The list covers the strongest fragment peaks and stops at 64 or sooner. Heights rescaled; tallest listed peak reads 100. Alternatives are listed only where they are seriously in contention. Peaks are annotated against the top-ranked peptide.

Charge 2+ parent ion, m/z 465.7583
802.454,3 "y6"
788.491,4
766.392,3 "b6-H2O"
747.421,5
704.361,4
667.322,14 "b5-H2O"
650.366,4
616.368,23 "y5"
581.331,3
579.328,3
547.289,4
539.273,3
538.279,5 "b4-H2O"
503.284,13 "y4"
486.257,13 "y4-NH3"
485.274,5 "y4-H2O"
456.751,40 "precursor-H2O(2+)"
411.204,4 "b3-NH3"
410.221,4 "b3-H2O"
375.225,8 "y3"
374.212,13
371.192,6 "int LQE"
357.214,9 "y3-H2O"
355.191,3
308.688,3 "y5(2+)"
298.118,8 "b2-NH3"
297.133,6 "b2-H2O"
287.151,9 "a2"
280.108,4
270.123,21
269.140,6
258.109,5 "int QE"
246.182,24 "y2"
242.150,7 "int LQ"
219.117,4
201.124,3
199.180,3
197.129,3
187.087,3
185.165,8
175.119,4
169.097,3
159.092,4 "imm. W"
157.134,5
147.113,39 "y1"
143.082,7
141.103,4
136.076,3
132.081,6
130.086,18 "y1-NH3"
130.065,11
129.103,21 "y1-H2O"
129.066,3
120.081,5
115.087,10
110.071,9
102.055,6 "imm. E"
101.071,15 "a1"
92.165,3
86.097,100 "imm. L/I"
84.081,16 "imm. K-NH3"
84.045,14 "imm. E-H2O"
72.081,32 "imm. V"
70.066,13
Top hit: QWLQEVK [99%]
Monoisotopic mass: 929.4971 Da
Precursor mass error: +5.3 ppm
Share of listed intensity explained: 72%
Cleavages seen: 6 of 6
Source protein: Aspartate aminotransferase, mitochondrial (Got2, P05202)
Location: 339-345
Organism: Mus musculus
Observed mass: 929.502 Da

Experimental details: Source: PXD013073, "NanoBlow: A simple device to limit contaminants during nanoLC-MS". Material from Mus musculus was analysed. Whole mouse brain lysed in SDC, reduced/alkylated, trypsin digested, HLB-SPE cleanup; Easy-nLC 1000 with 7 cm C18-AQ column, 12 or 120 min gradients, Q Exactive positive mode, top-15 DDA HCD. Sample conditions: material: brain tryptic digest; dose: 100 ng peptide injected. Proteins were subjected to digestion with trypsin. Acquisition: HCD on Q Exactive.